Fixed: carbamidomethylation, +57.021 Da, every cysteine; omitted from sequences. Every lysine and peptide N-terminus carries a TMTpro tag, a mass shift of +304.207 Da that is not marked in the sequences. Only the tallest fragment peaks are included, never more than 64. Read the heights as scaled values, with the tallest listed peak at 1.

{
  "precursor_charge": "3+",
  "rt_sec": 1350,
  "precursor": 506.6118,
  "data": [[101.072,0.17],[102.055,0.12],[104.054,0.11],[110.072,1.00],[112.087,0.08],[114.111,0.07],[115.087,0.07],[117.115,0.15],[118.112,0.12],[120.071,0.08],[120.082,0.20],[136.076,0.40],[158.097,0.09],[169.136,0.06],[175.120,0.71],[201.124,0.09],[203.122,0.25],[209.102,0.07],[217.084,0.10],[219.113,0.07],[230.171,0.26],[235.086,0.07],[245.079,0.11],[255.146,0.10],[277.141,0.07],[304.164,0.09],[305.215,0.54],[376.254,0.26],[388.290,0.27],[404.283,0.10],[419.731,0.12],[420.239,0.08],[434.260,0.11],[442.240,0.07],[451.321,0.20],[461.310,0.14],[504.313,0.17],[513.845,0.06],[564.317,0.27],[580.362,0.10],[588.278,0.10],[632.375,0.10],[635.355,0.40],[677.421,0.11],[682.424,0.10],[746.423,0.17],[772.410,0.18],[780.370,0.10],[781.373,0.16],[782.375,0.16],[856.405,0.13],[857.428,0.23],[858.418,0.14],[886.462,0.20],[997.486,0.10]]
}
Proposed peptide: AQQNHAFLER, probability 99%
Modifications: only the fixed ones
Elemental formula: C60[13C]7H105N19[15N]2O19
Mass error: +4.2 ppm
Explained intensity: 51%
Bonds covered: 8 of 9
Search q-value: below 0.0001
From protein: DNA-directed RNA polymerase III subunit RPC5 (Polr3e, Q9CZT4)
Protein positions: 468-477
Peak assignments:
m/z 175.120: y1 +R
m/z 304.164: y2 +E
m/z 564.317: y4 +FL
m/z 635.355: y5 +A
m/z 772.410: y6 +H
m/z 886.462: y7 +N
m/z 376.254: b1 +A
m/z 504.313: b2 +Q
m/z 632.375: b3 +Q
m/z 746.423: b4 +N
m/z 442.240: b5++ +H
m/z 997.486: y8-NH3
m/z 219.113: int. AF
m/z 101.072: imm(Q)
m/z 102.055: imm(E)
m/z 110.072: imm(H)
m/z 112.087: imm(R-NH3)
m/z 120.082: imm(F)
m/z 305.215: cleaved tag

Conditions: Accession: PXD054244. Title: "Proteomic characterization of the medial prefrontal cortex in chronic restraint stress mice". Organism(s): Mus musculus. Experimental condition: material: medial prefrontal cortex. Digestion protease: trypsin. Recorded on Orbitrap Fusion Lumos.